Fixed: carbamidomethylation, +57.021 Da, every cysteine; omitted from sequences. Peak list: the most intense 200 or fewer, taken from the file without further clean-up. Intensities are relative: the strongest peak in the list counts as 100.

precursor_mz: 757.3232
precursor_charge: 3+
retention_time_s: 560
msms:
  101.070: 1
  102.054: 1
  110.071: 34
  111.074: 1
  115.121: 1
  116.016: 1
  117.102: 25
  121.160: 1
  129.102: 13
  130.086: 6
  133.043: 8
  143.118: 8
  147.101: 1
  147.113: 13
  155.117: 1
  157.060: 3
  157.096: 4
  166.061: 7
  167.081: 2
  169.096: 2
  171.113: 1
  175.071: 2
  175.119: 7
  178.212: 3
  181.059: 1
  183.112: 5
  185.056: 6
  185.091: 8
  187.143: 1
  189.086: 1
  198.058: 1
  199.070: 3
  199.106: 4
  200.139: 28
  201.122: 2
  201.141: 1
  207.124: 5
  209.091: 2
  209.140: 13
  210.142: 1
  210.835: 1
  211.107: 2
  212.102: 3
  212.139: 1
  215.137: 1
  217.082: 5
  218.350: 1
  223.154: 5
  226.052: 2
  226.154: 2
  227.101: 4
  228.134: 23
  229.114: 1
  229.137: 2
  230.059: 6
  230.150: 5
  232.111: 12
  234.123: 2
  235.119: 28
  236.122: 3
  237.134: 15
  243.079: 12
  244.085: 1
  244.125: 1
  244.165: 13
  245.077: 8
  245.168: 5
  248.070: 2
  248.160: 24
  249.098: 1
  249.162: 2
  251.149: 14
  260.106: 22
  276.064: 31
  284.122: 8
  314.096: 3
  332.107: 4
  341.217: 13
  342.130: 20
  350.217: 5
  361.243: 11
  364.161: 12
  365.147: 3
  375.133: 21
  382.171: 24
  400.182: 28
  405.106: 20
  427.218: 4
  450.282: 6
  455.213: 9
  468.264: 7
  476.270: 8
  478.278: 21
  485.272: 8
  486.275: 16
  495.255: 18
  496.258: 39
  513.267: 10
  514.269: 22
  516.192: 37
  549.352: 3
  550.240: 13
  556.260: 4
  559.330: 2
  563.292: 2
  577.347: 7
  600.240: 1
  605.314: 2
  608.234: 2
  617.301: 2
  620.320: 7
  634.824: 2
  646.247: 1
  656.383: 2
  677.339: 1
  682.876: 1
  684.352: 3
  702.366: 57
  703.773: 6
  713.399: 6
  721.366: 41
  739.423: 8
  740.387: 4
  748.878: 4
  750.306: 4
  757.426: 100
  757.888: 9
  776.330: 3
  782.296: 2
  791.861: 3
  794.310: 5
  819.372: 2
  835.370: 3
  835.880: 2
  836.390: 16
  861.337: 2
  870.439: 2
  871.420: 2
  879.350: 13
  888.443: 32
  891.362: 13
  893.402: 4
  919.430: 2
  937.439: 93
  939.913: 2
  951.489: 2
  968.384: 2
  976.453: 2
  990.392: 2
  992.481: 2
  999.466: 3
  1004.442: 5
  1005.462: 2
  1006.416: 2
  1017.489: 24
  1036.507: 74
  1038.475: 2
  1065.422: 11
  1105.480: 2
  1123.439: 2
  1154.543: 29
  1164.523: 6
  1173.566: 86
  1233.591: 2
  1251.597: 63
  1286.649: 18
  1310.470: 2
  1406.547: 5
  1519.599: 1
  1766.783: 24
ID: VCDEPSSEDPHEWPEDITK
Match probability: 0.99
Also possible: none in contention
Chemical formula: C96H140N24O38S | Theoretical neutral mass: 2268.9481 Da | Bond coverage: 15 of 18 | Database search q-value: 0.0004 | Order not fixed by the main ion series: V1-C2, S7-D9
Assigned peaks: 102.054 imm(E); 110.071 imm(H); 111.074 imm(H) iso1; 129.102 y1-H2O; 130.086 y1-NH3; 133.043 imm(C(cam)); 147.113 y1; 230.150 y2-H2O; 232.111 a2; 248.160 y2; 249.162 y2 iso1; 260.106 b2; 314.096 int(SED-H2O); 332.107 int(SED); 342.130 int(DEP); 361.243 y3; 364.161 int(PHE); 375.133 b3; 405.106 int(CDE); 455.213 int(PEDI); 476.270 y4; 516.192 int(PSSED); 550.240 int(PHEW); 556.260 int(PEDIT); 605.314 y5; 617.301 y10-H2O^2+; 684.352 y6-H2O; 702.366 y6; 776.330 int(PHEWPE); 791.861 y13^2+; 835.370 y14^2+; 870.439 y7-H2O; 871.420 y7-NH3; 888.443 y7; 1017.489 y8; 1154.543 y9; 1233.591 y10-H2O; 1251.597 y10; 1766.783 y15

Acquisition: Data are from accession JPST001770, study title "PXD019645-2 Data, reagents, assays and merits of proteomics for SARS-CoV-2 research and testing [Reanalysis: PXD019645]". The proteins were cleaved with trypsin. The spectra were recorded on Orbitrap Fusion Lumos.